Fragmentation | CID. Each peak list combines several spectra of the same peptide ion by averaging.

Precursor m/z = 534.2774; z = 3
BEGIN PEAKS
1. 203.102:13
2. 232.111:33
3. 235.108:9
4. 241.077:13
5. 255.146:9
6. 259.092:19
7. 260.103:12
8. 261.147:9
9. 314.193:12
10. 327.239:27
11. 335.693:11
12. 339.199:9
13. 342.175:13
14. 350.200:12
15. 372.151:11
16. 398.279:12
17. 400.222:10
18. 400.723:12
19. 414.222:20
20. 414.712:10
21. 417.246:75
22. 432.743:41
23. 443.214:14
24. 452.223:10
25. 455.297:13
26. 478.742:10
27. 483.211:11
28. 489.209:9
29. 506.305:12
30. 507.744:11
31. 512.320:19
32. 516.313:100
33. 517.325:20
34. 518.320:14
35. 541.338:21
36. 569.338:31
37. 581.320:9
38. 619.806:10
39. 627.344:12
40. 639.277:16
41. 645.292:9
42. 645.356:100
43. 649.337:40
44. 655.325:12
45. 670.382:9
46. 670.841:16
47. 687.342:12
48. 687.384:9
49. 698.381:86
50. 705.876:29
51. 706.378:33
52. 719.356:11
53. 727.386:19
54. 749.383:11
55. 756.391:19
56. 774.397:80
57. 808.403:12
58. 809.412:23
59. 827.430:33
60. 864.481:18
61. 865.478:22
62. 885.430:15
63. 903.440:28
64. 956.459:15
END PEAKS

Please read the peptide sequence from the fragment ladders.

With m/z 534.2774 and charge 3+, the precursor has a neutral mass of 1599.810 Da.

y ladder from the C-terminus, baseline water + proton = 19.018:
y2 261.147: +242.129 = a gap consistent with E + L/I, or K + N
y3 417.246: +156.099 = R
y4 516.313: +99.067 = V
y5 645.356: +129.043 = E
y6 774.397: +129.041 = E
y7 903.440: +129.043 = E
Remaining mass between the last y ion and MH+: 697.38 = a gap that this step does not resolve

Take a proton (1.007) as the start and read the b series from the N-terminus:
b(n) 327.239: +326.232 = a gap that this step does not resolve
b(n) 398.279: +71.040 = A
b(n) 455.297: +57.018 = G
b(n) 512.320: +57.023 = G
b(n) 569.338: +57.018 = G
b(n) 698.381: +129.043 = E
b(n) 827.430: +129.049 = E
b(n) 956.459: +129.029 = E

Sequence with mass gaps: <gap 326.232>AGGGEEEEVR<gap 242.129>.

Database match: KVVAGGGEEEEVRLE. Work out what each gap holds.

Gap 326.232 -> KVV (326.232)
Gap 242.129 -> LE (242.127)
Its calculated mass is 1599.810 Da, and the precursor gives 1599.810.

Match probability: 99%
Fragment matches:
645.356	y5
516.313	y4
698.381	b8
774.397	y6
417.246	y3
827.430	b9
569.338	b7
903.440	y7
327.239	b3
809.412	b9-H2O
541.338	a7
517.325	y4 13C
414.222	b9++
727.386	b14++
259.092	internal-EE
512.320	b6
756.391	y6-H2O
670.841	b13++
956.459	b10
885.430	y7-H2O
518.320	y4 13C2
443.214	y7-H2O++
241.077	internal-EE-H2O
455.297	b5
687.342	y13++
627.344	y5-H2O
398.279	b4
507.744	y8-H2O++
478.742	b10++
452.223	y7++
400.222	y3-NH3
670.382	a8
261.147	y2